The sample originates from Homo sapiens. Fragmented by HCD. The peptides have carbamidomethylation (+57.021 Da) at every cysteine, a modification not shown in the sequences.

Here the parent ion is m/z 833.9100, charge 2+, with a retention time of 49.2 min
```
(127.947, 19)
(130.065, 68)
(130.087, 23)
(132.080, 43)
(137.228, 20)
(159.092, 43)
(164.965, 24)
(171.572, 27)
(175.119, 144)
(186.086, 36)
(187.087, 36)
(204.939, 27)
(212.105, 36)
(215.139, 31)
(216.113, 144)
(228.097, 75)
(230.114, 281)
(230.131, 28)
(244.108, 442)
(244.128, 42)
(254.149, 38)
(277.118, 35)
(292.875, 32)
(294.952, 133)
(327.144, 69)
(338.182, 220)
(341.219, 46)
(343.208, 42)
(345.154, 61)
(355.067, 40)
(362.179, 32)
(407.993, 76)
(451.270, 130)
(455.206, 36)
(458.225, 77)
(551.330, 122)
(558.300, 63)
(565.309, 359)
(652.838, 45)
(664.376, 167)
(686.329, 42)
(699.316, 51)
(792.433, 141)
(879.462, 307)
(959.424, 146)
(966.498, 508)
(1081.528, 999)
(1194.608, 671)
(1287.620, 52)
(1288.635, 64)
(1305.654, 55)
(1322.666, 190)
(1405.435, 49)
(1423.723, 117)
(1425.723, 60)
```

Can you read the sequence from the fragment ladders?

The uncharged mass of the precursor at m/z 833.9100 (2+) is 1665.805 Da.

The y ladder begins at 19.018 (water plus a proton) and is read from the C-terminus:
y1 175.119: +156.101 = R
y2 338.182: +163.063 = Y
y3 451.270: +113.088 = L/I
y4 565.309: +114.039 = N
y5 664.376: +99.067 = V
y6 792.433: +128.057 = Q
y7 879.462: +87.029 = S
y8 966.498: +87.036 = S
y9 1081.528: +115.030 = D
y10 1194.608: +113.080 = L/I
y11 1322.666: +128.058 = Q
y12 1423.723: +101.057 = T
From the final y ion to the whole peptide (MH+): 243.09 = perhaps D + Q, or E + N, or G + W (order unknown)

Here is the b series, read from the N-terminus and starting from a proton (1.007):
b2 244.108: +243.101 = perhaps D + Q, or E + N, or G + W (order unknown)
b3 345.154: +101.046 = T

These singly charged ions give only part of the sequence: {243.101}TQLDSSQVNLYR. Leu and Ile weigh the same, so both are written L.

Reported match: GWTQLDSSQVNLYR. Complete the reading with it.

243.101 Da is GW, whose residues add up to 243.101.
The whole peptide comes to 1665.811 Da, against 1665.805 measured.

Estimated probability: 99%
Fragment ions: 159.092 (W immonium); 175.119 (y1); 212.105 (int. TQ-H2O); 216.113 (a2); 230.114 (int. TQ); 244.108 (b2); 327.144 (b3-H2O); 338.182 (y2); 345.154 (b3); 451.270 (y3); 455.206 (b4-H2O); 458.225 (int. TQLD); 565.309 (y4); 652.838 (y11-H2O++); 664.376 (y5); 792.433 (y6); 879.462 (y7); 966.498 (y8); 1081.528 (y9); 1194.608 (y10); 1322.666 (y11); 1423.723 (y12)